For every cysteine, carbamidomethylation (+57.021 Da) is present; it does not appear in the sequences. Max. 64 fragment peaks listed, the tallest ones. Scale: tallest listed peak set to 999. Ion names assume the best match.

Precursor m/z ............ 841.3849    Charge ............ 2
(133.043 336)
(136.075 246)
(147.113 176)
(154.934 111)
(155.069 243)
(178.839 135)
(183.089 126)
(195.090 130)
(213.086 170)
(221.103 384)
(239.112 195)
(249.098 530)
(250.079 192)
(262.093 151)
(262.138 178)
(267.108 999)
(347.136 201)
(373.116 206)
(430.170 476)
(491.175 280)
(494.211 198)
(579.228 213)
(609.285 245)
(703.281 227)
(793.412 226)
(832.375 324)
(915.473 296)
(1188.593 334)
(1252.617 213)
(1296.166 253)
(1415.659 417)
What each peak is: {"immonium C(cam)": 133.04, "immonium Y": 136.08, "y1+": 147.11, "a2+": 239.11, "b2-H2O+": 249.10, "y2+": 262.14, "b2+": 267.11, "b3+": 430.17, "y5+": 609.29, "b5+": 703.28, "y7+": 793.41, "p-H2O++": 832.38, "y9-CH4SO+": 915.47, "y11-CH4SO+": 1188.59, "y12+": 1415.66}
Candidate sequences:
- EHYCLADLASLM[Oxidation]DK - almost certain
Modified residues: oxidation on M12 | Formula: C71H112N18O25S2 | Theoretical neutral mass: 1680.7487 Da | Error: +3.9 ppm | Share of listed intensity explained: 62% | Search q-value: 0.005 | Taxon: Homo sapiens | Neutral mass: 1680.755 Da | Residues whose order the peaks leave open: E1-H2, C4-L5, A6-D7, L8-A9, S10-M12

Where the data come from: Organism(s): Homo sapiens. Experimental condition: material: cell line lysate, R-catcher-enriched proteins; treatment: R-catcher pull-down (N-terminal arginylation binder); extract: whole-protein tryptic digest, high-pH RPLC fractionated; fraction: high-pH fraction 08. Enzymatic digestion was performed using trypsin. Acquisition: HCD on Q Exactive.